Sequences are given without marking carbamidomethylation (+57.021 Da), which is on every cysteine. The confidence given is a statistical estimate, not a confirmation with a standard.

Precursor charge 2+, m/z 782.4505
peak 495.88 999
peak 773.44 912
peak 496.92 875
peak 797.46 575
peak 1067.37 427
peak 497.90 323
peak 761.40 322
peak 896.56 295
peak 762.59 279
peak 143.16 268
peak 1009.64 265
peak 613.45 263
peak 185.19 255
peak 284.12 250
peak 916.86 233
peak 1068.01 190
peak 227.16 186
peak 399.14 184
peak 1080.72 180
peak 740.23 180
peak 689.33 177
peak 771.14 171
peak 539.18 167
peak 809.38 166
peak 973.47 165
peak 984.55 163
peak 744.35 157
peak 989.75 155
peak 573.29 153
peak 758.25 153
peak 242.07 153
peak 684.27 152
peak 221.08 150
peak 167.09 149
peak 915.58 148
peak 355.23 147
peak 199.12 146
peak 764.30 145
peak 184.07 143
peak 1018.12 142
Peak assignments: 185.19 is y1 +R[+10.0083], 684.27 is y5, 797.46 is y6 +I, 896.56 is y7 +V, 1080.72 is y9 +AL, 227.16 is b2 +LL, 167.09 is y1-H2O, 199.12 is a2, 1009.64 is y8 or b9, 773.44 is precursor-H2O++
Putative peptide: LLEQALVIEEQLR[+10.0083] (prob. 0.99)
PTMs: a heavy SILAC label on R13 | Molecular formula: C63[13C]6H120N14[15N]4O22 | Theoretical neutral mass: 1562.8907 Da | Share of listed intensity explained: 29% | Bonds covered: 6 of 12 | Precursor neutral mass: 1562.886 Da | Order taken from the database: E3-Q4, A5-L6, E9-L12

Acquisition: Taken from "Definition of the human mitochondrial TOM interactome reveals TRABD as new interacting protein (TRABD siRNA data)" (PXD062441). Sampled organism(s): Homo sapiens. The sample: strain: HEK293 Flp-In T-REx; material: whole cell lysate; medium: SILAC DMEM high glucose with 10% dialyzed FBS; time: 72 h after siRNA transfection; silac mix: TRABD siRNA versus non-targeting siRNA. The enzyme used for digestion was trypsin. Measured on Orbitrap Ascend (HCD). The fragment scans are low resolution (about ±0.5 m/z).